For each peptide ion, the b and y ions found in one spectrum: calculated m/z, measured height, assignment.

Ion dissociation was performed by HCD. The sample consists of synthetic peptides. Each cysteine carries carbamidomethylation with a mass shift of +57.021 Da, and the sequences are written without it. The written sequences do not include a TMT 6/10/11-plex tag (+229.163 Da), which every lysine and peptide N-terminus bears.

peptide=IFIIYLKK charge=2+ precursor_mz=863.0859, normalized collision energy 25
343.254,"0.79" (b(1))
376.276,"0.77" (y(1))
490.323,"0.43" (b(2))
603.407,"0.83" (b(3))
716.491,"0.80" (b(4))
733.534,"0.51" (y(2))
846.618,"0.48" (y(3))
879.554,"0.51" (b(5))
992.638,"0.30" (b(6))
1009.681,"1.00" (y(4))
1122.765,"0.62" (y(5))
1235.849,"0.51" (y(6))
1349.896,"0.45" (b(7))
1382.918,"0.53" (y(7))

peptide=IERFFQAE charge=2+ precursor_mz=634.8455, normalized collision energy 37
148.060,"0.51" (y(1))
219.098,"0.40" (y(2))
343.254,"0.31" (b(1))
347.156,"0.08" (y(3))
388.237,"0.13" (b(4)++)
461.771,"0.23" (b(5)++)
472.297,"0.31" (b(2))
494.225,"0.03" (y(4))
525.800,"1.00" (b(6)++)
561.319,"0.36" (b(7)++)
628.398,"0.07" (b(3))
775.466,"0.04" (b(4))
797.394,"0.25" (y(6))
922.535,"0.12" (b(5))
926.437,"0.19" (y(7))
1050.593,"0.09" (b(6))

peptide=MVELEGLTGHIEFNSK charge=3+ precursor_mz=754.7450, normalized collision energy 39
361.211,"0.19" (b(1))
376.276,"0.29" (y(1))
460.279,"0.18" (b(2))
463.308,"0.30" (y(2))
552.306,"0.20" (y(7)++)
577.351,"0.43" (y(3))
580.817,"0.05" (y(8)++)
589.322,"0.34" (b(3))
631.341,"0.06" (y(9)++)
648.845,"0.45" (b(10)++)
702.406,"0.27" (b(4))
705.387,"0.11" (b(11)++)
716.393,"0.03" (y(11)++)
724.419,"0.66" (y(4))
769.908,"0.17" (b(12)++)
780.915,"0.02" (y(12)++)
831.448,"0.34" (b(5))
837.457,"0.05" (y(13)++)
843.442,"0.03" (b(13)++)
853.462,"1.00" (y(5))
888.470,"0.59" (b(6))
900.464,"0.02" (b(14)++)
966.546,"0.45" (y(6))
1001.554,"0.30" (b(7))
1102.602,"0.21" (b(8))
1103.605,"0.15" (y(7))
1159.623,"0.38" (b(9))
1160.626,"0.28" (y(8))
1261.674,"0.04" (y(9))
1296.682,"0.02" (b(10))

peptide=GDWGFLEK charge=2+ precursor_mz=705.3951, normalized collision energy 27
287.192,"0.08" (b(1))
376.276,"0.36" (y(1))
402.219,"1.00" (b(2))
505.318,"0.18" (y(2))
588.298,"0.12" (b(3))
618.402,"0.16" (y(3))
645.319,"0.08" (b(4))
765.471,"0.08" (y(4))
792.388,"0.11" (b(5))
822.492,"0.18" (y(5))
905.472,"0.08" (b(6))
1008.572,"0.51" (y(6))
1034.514,"0.21" (b(7))

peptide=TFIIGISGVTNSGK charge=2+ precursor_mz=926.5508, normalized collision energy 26
331.218,"0.20" (b(1))
376.276,"0.27" (y(1))
433.297,"0.12" (y(2))
478.286,"0.25" (b(2))
520.329,"0.11" (y(3))
591.370,"0.58" (b(3))
631.369,"0.03" (y(11)++)
634.372,"0.10" (y(4))
735.420,"0.26" (y(5))
761.476,"0.27" (b(5))
834.488,"0.05" (y(6))
874.560,"0.44" (b(6))
891.510,"0.28" (y(7))
961.592,"0.19" (b(7))
978.542,"0.58" (y(8))
1091.626,"0.12" (y(9))
1117.682,"0.13" (b(9))
1148.647,"1.00" (y(10))
1218.729,"0.04" (b(10))
1261.731,"0.33" (y(11))
1332.772,"0.03" (b(11))
1374.815,"0.10" (y(12))
1419.804,"0.03" (b(12))
1476.826,"0.04" (b(13))
1521.884,"0.07" (y(13))

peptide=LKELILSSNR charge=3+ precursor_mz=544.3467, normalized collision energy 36
175.119,"0.58" (y(1))
289.162,"0.05" (y(2))
343.254,"0.15" (b(1))
350.760,"0.19" (b(2)++)
376.194,"0.06" (y(3))
415.281,"0.85" (b(3)++)
463.226,"0.22" (y(4))
471.823,"0.94" (b(4)++)
528.365,"1.00" (b(5)++)
576.310,"0.39" (y(5))
584.907,"0.58" (b(6)++)
628.423,"0.33" (b(7)++)
644.893,"0.30" (y(9)++)
671.939,"0.11" (b(8)++)
689.394,"0.29" (y(6))
728.961,"0.35" (b(9)++)
802.478,"0.21" (y(7))
931.521,"0.11" (y(8))
942.639,"0.04" (b(4))
1055.723,"0.03" (b(5))
1168.807,"0.01" (b(6))

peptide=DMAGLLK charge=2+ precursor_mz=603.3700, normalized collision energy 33
345.197,"1.00" (b(1))
376.276,"0.88" (y(1))
476.238,"0.57" (b(2))
489.360,"0.47" (y(2))
547.275,"0.55" (b(3))
602.444,"0.16" (y(3))
604.296,"0.38" (b(4))
659.465,"0.64" (y(4))
717.380,"0.61" (b(5))
730.502,"0.54" (y(5))
830.464,"0.39" (b(6))
861.543,"0.45" (y(6))

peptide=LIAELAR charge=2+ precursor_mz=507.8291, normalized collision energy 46
175.119,"1.00" (y(1))
246.156,"0.09" (y(2))
343.254,"0.45" (b(1))
359.240,"0.21" (y(3))
456.338,"0.36" (b(2))
488.283,"0.04" (y(4))
527.375,"0.49" (b(3))
559.320,"0.10" (y(5))
656.418,"0.64" (b(4))
672.404,"0.13" (y(6))
769.502,"0.06" (b(5))

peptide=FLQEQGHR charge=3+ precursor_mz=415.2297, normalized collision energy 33
156.593,"0.05" (y(2)++)
175.119,"0.35" (y(1))
185.103,"0.03" (y(3)++)
312.178,"0.08" (y(2))
369.199,"0.43" (y(3))
377.239,"1.00" (b(1))
490.323,"0.72" (b(2))
497.258,"0.27" (y(4))
618.381,"0.29" (b(3))
626.300,"0.24" (y(5))
747.424,"0.13" (b(4))
754.359,"0.05" (y(6))

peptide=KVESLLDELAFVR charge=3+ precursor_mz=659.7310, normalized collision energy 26
175.119,"0.28" (y(1))
274.187,"0.05" (y(2))
294.218,"0.09" (b(1)++)
343.752,"0.13" (b(2)++)
408.273,"0.41" (b(3)++)
421.256,"0.05" (y(3))
451.789,"0.17" (b(4)++)
508.331,"0.35" (b(5)++)
564.873,"0.40" (b(6)++)
605.377,"0.19" (y(5))
622.387,"1.00" (b(7)++)
686.908,"0.50" (b(8)++)
734.420,"0.40" (y(6))
743.450,"0.26" (b(9)++)
778.969,"0.49" (b(10)++)
849.446,"0.19" (y(7))
852.503,"0.26" (b(11)++)
902.037,"0.14" (b(12)++)
962.531,"0.11" (y(8))
1075.615,"0.04" (y(9))
1162.647,"0.10" (y(10))
1291.689,"0.04" (y(11))
1390.758,"0.02" (y(12))

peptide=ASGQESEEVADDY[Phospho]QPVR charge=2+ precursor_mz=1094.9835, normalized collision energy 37
175.119,"0.98" (y(1))
274.187,"0.05" (y(2))
301.207,"0.86" (b(1))
371.240,"0.71" (y(3))
388.239,"0.47" (b(2))
445.261,"0.30" (b(3))
499.299,"0.14" (y(4))
573.319,"0.48" (b(4))
702.362,"0.53" (b(5))
742.328,"1.00" (y(5))
789.394,"0.21" (b(6))
857.355,"0.77" (y(6))
918.437,"0.34" (b(7))
972.382,"0.14" (y(7))
1043.419,"0.26" (y(8))
1047.479,"0.58" (b(8))
1142.488,"0.19" (y(9))
1146.548,"0.30" (b(9))
1217.585,"0.17" (b(10))
1271.530,"0.08" (y(10))
1332.612,"0.27" (b(11))
1400.573,"0.03" (y(11))
1447.639,"0.25" (b(12))
1487.605,"0.15" (y(12))
1616.648,"0.03" (y(13))
1690.668,"0.03" (b(13))
1801.728,"0.04" (y(15))
1818.727,"0.04" (b(14))
1888.760,"0.04" (y(16))

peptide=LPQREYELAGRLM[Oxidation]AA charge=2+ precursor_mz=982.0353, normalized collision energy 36
161.092,"0.05" (y(2))
308.127,"0.05" (y(3))
343.254,"1.00" (b(1))
440.307,"0.03" (b(2))
568.366,"0.05" (b(3))
573.311,"0.08" (b(7)++)
629.853,"0.06" (b(8)++)
665.372,"0.05" (b(9)++)
693.883,"0.08" (b(10)++)
724.467,"0.08" (b(4))
771.933,"0.53" (b(11)++)
810.912,"0.06" (y(14)++)
818.455,"0.06" (y(8))
828.475,"0.06" (b(12)++)
853.509,"0.09" (b(5))
901.993,"0.06" (b(13)++)
937.511,"0.06" (b(14)++)
1016.573,"0.03" (b(6))
1110.561,"0.05" (y(10))
1145.615,"0.21" (b(7))
1258.699,"0.06" (b(8))
1329.736,"0.06" (b(9))
1386.758,"0.05" (b(10))